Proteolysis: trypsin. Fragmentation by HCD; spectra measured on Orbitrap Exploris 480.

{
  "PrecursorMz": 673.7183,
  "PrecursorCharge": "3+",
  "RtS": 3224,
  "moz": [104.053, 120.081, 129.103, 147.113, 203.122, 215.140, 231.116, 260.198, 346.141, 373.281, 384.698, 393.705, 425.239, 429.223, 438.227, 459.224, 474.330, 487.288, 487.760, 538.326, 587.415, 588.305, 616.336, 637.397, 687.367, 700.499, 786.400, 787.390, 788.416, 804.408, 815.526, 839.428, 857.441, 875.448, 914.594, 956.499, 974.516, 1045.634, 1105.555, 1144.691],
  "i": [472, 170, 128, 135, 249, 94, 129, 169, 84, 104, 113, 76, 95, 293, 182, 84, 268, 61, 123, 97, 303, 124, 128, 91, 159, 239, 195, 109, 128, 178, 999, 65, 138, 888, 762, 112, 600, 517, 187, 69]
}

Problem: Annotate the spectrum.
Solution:
mz,ion
147.113,y1 +K
260.198,y2 +L
373.281,y3 +I
474.330,y4 +T
587.415,y5 +I
700.499,y6 +I
815.526,y7 +D
914.594,y8 +V
1045.634,y9 +M
1144.691,y10 +V
487.288,b5
616.336,b6 +E
804.408,b8 +ST
875.448,b9 +A
438.227,b9^2
974.516,b10 +V
487.760,b10^2
1105.555,b11 +M
129.103,y1-H2O
786.400,b8-H2O
787.390,b8-NH3
393.705,b8-H2O^2
857.441,b9-H2O
429.223,b9-H2O^2
956.499,b10-H2O
203.122,int VM-CO
215.140,int IT
231.116,int VM
346.141,int MVD
459.224,int MVDI
104.053,immonium M

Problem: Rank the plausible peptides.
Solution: SSIKAESTAVMVDIITILK
Probability correct: 0.99

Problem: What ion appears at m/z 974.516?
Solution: Ion b10 is the peak at m/z 974.516: the first 10 residues (SSIKAESTAV), charge 1+.

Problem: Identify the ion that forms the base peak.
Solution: The signal at m/z 815.526 is annotated y7: the last 7 residues (DIITILK), charge 1+.

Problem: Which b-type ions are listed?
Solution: b5, b6, b8, b9, b10 and b11.

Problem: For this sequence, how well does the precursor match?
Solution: Computed m/z 673.7184, giving -0.1 ppm error.